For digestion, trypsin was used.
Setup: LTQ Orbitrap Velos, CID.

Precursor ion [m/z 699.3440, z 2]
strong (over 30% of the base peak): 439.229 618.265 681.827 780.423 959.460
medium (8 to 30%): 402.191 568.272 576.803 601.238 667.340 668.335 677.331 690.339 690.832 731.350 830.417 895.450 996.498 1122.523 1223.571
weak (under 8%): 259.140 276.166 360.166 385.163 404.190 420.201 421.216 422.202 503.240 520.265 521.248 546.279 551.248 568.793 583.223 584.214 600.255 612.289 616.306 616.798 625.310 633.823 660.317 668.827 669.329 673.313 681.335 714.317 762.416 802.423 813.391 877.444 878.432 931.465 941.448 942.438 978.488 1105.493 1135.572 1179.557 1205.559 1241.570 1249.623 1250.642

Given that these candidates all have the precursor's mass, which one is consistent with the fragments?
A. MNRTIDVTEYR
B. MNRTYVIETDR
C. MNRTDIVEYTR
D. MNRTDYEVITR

Candidate C. Count the b and y ions that match: 13 for A, 8 for B, 18 for C and 12 for D.

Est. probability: 99%
Fragment annotation:
259.140 y2-NH3
276.166 y2
385.163 b3-NH3
402.191 b3
421.216 y3-H2O
422.202 y3-NH3
439.229 y3
503.240 b4
551.248 y4-NH3
568.272 y4
576.803 y9^2
600.255 b5-H2O
601.238 b5-NH3
612.289 b10^2
618.265 b5
625.310 y10-NH3^2
633.823 y10^2
667.340 y5
690.339 p-H2O^2
690.832 p-NH3^2
714.317 b6-NH3
731.350 b6
762.416 y6-H2O
780.423 y6
802.423 a7
813.391 b7-NH3
830.417 b7
877.444 y7-H2O
878.432 y7-NH3
895.450 y7
931.465 a8
941.448 b8-H2O
942.438 b8-NH3
959.460 b8
978.488 y8-H2O
996.498 y8
1105.493 b9-NH3
1122.523 b9
1135.572 y9-NH3
1205.559 b10-H2O
1223.571 b10
1249.623 y10-NH3